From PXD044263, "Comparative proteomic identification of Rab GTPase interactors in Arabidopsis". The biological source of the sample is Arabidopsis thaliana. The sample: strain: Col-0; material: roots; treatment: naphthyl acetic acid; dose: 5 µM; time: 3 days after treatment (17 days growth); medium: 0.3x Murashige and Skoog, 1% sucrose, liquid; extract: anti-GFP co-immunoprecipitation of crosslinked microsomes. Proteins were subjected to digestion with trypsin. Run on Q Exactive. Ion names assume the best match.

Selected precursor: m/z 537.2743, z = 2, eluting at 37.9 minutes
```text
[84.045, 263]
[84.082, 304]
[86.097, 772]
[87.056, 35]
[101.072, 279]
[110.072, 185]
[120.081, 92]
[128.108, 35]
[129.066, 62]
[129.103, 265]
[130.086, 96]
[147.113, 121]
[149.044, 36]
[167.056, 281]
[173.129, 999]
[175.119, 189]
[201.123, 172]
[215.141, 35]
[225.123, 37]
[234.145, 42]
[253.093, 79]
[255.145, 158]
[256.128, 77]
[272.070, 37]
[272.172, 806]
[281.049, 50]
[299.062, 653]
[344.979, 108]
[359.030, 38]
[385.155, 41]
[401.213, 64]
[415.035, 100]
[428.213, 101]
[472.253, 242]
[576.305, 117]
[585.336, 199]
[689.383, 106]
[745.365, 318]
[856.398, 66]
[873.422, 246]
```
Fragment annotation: [(84.045, "E-H2O immonium"), (86.097, "L/I immonium"), (101.072, "Q immonium"), (173.129, "a2"), (175.119, "y1"), (201.123, "b2"), (255.145, "y2-NH3"), (272.172, "y2"), (401.213, "y3"), (428.213, "y7-H2O 2+"), (472.253, "y4"), (585.336, "y5"), (745.365, "y6"), (856.398, "y7-NH3"), (873.422, "y7")]
Peptide: SIQC(cam)LAEPR
How sure: 99%
Monoisotopic mass: 1072.5335 Da
Precursor mass error: +0.5 ppm
Backbone bonds with an ion: 7 of 8
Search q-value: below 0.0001
Source protein: Protein PIN-LIKES 2 (PILS2, Q9C999)
Protein positions: 261-269
Protein's organism: Arabidopsis thaliana